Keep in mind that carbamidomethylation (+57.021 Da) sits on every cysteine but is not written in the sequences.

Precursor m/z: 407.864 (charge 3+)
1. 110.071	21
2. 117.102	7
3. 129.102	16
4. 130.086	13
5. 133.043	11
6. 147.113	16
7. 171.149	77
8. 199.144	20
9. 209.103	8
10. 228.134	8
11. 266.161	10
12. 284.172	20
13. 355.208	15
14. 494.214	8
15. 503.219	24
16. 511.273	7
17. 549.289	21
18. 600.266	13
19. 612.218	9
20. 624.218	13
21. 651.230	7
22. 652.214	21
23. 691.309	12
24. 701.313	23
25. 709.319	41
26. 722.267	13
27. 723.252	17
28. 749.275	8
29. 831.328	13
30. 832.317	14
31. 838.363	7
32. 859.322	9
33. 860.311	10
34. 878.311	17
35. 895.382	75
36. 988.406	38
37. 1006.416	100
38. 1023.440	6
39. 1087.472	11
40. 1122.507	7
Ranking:
- VVQGECGHAHK [0.99]
Modifications: only the fixed ones; Elemental formula: C50H80N18O16S; Calculated monoisotopic mass: 1220.5720 Da; Bonds covered: 9 of 10
Ions assigned: 110.071: H immonium | 129.102: y1-18 | 130.086: y1-17 | 133.043: C(cam) immonium | 147.113: y1 | 171.149: a2 | 199.144: b2 | 209.103: HA internal | 228.134: VQ internal | 266.161: y2-18 | 284.172: y2 | 355.208: y3 | 503.219: y9-18(2+) | 549.289: y5 | 709.319: y6 | 838.363: y7 | 895.382: y8 | 1006.416: y9-17 | 1023.440: y9 | 1122.507: y10

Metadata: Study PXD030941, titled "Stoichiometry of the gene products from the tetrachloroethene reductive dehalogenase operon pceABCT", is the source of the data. Cell-free extracts and soluble and membrane fractions from cultures grown on H2 with tetrachloroethene were analysed by discovery shotgun proteomics. These runs guided peptide selection for a targeted, heavy-peptide quantification. Cleavage enzyme: trypsin. Instrument for these spectra: Orbitrap Exploris 480.